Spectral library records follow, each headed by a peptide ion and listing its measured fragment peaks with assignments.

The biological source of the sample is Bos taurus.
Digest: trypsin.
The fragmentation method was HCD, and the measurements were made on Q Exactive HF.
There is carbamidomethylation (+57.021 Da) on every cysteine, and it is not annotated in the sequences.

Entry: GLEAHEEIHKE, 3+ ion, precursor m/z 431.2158
mz 110.07 intens 466 [H immonium]; mz 129.10 intens 277; mz 136.08 intens 105; mz 143.12 intens 937 [a2]
mz 149.04 intens 91; mz 160.08 intens 424; mz 171.11 intens 253 [b2]; mz 173.09 intens 107
mz 175.12 intens 290; mz 201.12 intens 120; mz 205.10 intens 317; mz 209.10 intens 132
mz 215.08 intens 141; mz 233.10 intens 151; mz 266.16 intens 113; mz 276.16 intens 320 [y2]
mz 320.13 intens 92 [int(EAH-H2O)]; mz 338.15 intens 132 [int(EAH)]; mz 341.02 intens 106; mz 342.02 intens 118
mz 343.02 intens 740; mz 361.03 intens 471; mz 387.70 intens 188; mz 413.22 intens 153 [y3]
mz 444.29 intens 112; mz 461.22 intens 279 [y7++]; mz 478.73 intens 143; mz 487.74 intens 109 [y8-H2O++]
mz 496.74 intens 165 [y8++]; mz 501.31 intens 653; mz 552.26 intens 227 [y9-H2O++]; mz 561.26 intens 219 [y9++]
mz 578.22 intens 123; mz 596.23 intens 99; mz 630.35 intens 1000; mz 637.33 intens 100 [y5-H2O]
mz 731.40 intens 876; mz 747.39 intens 98; mz 748.38 intens 220; mz 784.38 intens 171 [y6]
How sure: 99%